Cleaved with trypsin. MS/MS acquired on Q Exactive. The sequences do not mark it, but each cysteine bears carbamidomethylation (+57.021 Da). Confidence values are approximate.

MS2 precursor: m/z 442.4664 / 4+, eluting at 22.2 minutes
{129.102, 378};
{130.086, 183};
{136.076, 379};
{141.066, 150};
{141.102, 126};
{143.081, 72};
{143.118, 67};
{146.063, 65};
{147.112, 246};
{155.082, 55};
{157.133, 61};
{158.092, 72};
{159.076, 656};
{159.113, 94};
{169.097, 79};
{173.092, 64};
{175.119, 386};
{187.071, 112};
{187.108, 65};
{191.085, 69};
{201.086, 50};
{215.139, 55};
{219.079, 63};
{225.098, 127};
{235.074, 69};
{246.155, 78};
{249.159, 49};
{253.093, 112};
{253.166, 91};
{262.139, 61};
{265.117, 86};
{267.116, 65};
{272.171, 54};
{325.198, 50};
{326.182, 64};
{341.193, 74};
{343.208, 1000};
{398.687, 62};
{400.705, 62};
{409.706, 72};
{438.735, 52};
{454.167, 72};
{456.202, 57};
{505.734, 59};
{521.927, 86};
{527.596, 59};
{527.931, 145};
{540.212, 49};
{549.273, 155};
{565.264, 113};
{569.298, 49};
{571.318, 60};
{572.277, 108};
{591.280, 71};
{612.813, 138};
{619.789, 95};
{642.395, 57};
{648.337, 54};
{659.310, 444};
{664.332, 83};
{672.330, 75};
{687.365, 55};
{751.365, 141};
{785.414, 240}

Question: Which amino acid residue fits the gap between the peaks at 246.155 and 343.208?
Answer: Subtraction gives 97.053, which matches the residue mass of proline (P) (97.053).

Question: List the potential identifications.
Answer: DALRETAVDHSNDPAR (confidence 0.99)

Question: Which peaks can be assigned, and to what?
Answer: 158.092 (y1-NH3), 159.076 (a2), 175.119 (y1), 187.071 (b2), 246.155 (y2), 325.198 (y3-H2O), 326.182 (y3-NH3), 343.208 (y3), 398.687 (y7++), 454.167 (internal-DHSN), 456.202 (y8++), 505.734 (y9++), 527.596 (y14+++), 572.277 (y5), 659.310 (y6)

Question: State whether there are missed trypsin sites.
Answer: The enzyme failed to cut after R4, giving a count of 1.